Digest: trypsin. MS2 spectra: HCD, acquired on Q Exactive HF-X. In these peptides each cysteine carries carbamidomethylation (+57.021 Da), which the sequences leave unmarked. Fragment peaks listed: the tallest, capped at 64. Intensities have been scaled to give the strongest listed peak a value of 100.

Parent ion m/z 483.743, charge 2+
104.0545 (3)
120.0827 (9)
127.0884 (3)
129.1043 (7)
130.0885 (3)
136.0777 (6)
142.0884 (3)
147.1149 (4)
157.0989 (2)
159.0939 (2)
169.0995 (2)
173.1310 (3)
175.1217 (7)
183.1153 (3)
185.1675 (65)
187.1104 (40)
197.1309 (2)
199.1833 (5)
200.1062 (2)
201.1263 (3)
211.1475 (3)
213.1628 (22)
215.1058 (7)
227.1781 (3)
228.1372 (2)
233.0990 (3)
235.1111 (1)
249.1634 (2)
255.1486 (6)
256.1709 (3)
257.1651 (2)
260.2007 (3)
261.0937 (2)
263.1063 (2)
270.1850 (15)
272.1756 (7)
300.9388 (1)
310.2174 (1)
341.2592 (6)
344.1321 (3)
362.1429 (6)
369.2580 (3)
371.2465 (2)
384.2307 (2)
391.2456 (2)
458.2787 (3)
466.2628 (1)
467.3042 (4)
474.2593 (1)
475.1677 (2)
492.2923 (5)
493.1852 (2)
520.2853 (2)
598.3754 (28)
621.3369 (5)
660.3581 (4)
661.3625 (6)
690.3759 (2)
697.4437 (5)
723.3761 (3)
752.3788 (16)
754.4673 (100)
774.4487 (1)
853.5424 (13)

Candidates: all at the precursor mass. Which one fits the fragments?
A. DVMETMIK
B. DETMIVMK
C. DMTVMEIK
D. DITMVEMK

Best fit: A

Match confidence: high
Peak labels:
187.1104 → a2
752.3788 → y6
129.1043 → y1-H2O
215.1058 → b2
621.3369 → y5
492.2923 → y4
147.1149 → y1
260.2007 → y2
104.0545 → imm M
130.0885 → y1-NH3
391.2456 → y3